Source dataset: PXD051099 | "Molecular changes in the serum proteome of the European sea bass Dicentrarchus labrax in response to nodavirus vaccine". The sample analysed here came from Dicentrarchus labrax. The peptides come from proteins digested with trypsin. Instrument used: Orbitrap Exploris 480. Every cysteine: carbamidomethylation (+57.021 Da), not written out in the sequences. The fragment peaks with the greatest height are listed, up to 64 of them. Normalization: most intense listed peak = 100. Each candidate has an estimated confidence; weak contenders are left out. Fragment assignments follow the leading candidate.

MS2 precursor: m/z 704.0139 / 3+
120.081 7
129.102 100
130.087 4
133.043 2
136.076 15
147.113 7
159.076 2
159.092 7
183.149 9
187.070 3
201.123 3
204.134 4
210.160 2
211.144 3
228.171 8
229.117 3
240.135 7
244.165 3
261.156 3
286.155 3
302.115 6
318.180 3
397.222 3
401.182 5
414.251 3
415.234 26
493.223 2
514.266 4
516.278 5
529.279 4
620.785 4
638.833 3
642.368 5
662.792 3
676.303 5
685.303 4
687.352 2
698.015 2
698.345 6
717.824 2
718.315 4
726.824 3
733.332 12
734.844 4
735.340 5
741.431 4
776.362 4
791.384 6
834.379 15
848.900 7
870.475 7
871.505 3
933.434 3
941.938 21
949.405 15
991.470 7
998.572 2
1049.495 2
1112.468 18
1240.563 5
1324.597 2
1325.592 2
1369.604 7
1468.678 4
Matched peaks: 147.113 -> y1 +K, 204.134 -> y2 +G, 261.156 -> y3 +G, 318.180 -> y4 +G, 415.234 -> y5 +P, 516.278 -> y6 +T, 676.303 -> y7 +C, 733.332 -> y8 +G, 834.379 -> y9 +T, 949.405 -> y10 +D, 1112.468 -> y11 +Y, 1240.563 -> y12 +K, 620.785 -> y12(2+), 1369.604 -> y13 +E, 685.303 -> y13(2+), 1468.678 -> y14 +V, 734.844 -> y14(2+), 791.384 -> y15(2+) +I, 848.900 -> y16(2+) +D, 941.938 -> y17(2+) +W, 991.470 -> y18(2+) +V, 228.171 -> b2 +KV, 414.251 -> b3 +W, 529.279 -> b4 +D, 642.368 -> b5 +I, 741.431 -> b6 +V, 870.475 -> b7 +E, 998.572 -> b8 +K, 638.833 -> b10(2+) +YD, 129.102 -> y1-H2O, 130.087 -> y1-NH3, 933.434 -> y17-NH3(2+), 210.160 -> b2-H2O, 211.144 -> b2-NH3, 397.222 -> b3-NH3, 698.015 -> prec-H2O(3+), 698.345 -> prec-NH3(3+), 159.076 -> int(TG), 201.123 -> int(DI-CO), 229.117 -> int(DI), 286.155 -> int(VW), 302.115 -> int(WD), 401.182 -> int(VWD), 514.266 -> int(VWDI), 133.043 -> immonium C(cam), 136.076 -> immonium Y, 159.092 -> immonium W, 735.340 -> y14(2+)+i
Match: KVWDIVEKYDTGCTPGGGK
Match confidence: 99%
Modified residues: only the fixed ones; Monoisotopic mass: 2109.0201 Da; Precursor mass error: -0.1 ppm; Matched intensity: 87%; Cleavages seen: 18 of 18; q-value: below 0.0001; From protein: Complement C3 (LOC127354389, A0A8C4HN87); Residues: 602-620; Protein's organism: Dicentrarchus labrax